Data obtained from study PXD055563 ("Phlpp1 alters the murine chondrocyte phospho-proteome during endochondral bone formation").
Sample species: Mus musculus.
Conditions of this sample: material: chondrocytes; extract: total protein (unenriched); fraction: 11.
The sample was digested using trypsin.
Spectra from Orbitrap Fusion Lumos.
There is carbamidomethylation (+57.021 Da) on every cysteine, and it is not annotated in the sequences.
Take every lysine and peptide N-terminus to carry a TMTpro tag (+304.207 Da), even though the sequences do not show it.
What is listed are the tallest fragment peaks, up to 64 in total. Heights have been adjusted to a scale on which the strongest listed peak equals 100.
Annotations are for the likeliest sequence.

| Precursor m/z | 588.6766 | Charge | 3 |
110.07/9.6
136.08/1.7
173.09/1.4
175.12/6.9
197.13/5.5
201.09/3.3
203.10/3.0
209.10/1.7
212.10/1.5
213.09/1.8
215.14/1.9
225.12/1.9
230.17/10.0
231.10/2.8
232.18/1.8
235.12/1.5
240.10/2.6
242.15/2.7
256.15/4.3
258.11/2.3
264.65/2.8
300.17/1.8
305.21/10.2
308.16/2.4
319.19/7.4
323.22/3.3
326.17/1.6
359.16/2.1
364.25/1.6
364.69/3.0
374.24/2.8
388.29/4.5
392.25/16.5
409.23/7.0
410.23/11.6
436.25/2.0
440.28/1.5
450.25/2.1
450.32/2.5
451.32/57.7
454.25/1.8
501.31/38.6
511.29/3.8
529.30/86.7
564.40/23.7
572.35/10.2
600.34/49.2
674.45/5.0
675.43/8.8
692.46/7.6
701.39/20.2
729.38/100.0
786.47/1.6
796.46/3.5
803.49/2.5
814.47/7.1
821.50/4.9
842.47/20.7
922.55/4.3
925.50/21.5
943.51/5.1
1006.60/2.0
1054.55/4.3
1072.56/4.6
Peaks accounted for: H immonium 110.07 | internal AE-28 173.09 | internal LT-18 197.13 | internal AE 201.09 | internal TE-28 203.10 | internal HA 209.10 | internal TE-18 213.09 | internal LT 215.14 | internal TE 231.10 | internal EQ-18 240.10 | b2-18^2 256.15 | internal EQ 258.11 | cleaved tag 305.21 | internal TEQ 359.16 | a1 364.25 | b1 392.25 | y1 451.32 | a2 501.31 | b2-18 511.29 | b2 529.30 | y2 564.40 | a3 572.35 | b3 600.34 | y3-18 674.45 | y3-17 675.43 | y3 692.46 | a4 701.39 | b4 729.38 | y4-18 803.49 | a5 814.47 | y4 821.50 | b5 842.47 | y5 922.55 | b6-18 925.50 | b6 943.51 | b7-18 1054.55 | b7 1072.56
Interpretation: SHAELTEQIK, firm
Molecular formula: C65[13C]14H132N16[15N]4O24
Monoisotopic mass: 1763.0074 Da
Mass error: +0.3 ppm
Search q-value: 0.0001
Protein match: Transport and Golgi organization protein 1 homolog (Mia3, A0A0R4J2D3)
Organism: Mus musculus
Neutral mass: 1763.008 Da
Stretches of unproven order: none